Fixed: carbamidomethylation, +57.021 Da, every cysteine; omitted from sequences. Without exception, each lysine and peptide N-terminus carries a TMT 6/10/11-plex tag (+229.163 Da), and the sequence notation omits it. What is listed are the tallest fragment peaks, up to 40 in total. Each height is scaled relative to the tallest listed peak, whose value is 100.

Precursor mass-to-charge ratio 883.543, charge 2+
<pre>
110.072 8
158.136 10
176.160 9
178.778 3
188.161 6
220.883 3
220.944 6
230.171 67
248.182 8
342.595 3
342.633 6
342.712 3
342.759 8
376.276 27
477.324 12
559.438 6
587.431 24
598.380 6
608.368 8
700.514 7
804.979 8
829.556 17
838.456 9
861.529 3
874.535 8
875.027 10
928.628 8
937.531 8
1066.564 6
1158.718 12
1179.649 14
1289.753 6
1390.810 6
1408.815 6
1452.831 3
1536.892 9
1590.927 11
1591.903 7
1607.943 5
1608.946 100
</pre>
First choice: KLEVTEMTK
Estimated confidence: 99%
Mods: only the fixed ones | Molecular formula: C70[13C]12H143N14[15N]3O22S | Theoretical neutral mass: 1765.0628 Da | Intensity explained: 52% | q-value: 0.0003 | From protein: Titin (TTN, Q8WZ42) | Position in protein: 19731-19739 | Neutral mass: 1765.071 Da | Stretches of unproven order: T5-E6
Matched peaks: 230.171 = whole tag | 376.276 = y1 | 477.324 = y2 | 559.438 = a1 | 587.431 = b1 | 608.368 = y3 | 700.514 = b2 | 829.556 = b3 | 838.456 = y5 | 874.535 = precursor-18(2+) | 875.027 = precursor-17(2+) | 928.628 = b4 | 937.531 = y6 | 1066.564 = y7 | 1158.718 = b6 | 1179.649 = y8 | 1289.753 = b7 | 1390.810 = b8

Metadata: The sample material stems from Homo sapiens. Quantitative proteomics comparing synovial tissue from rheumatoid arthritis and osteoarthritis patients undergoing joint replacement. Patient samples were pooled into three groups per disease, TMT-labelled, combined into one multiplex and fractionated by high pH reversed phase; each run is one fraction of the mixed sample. Experimental condition: run type: fraction series; material: synovial tissue; mixed groups: rheumatoid arthritis pools and osteoarthritis pools; extract: high pH reversed-phase peptide fraction. Digestion enzyme: trypsin. Note that the data were acquired on Q Exactive with HCD fragmentation.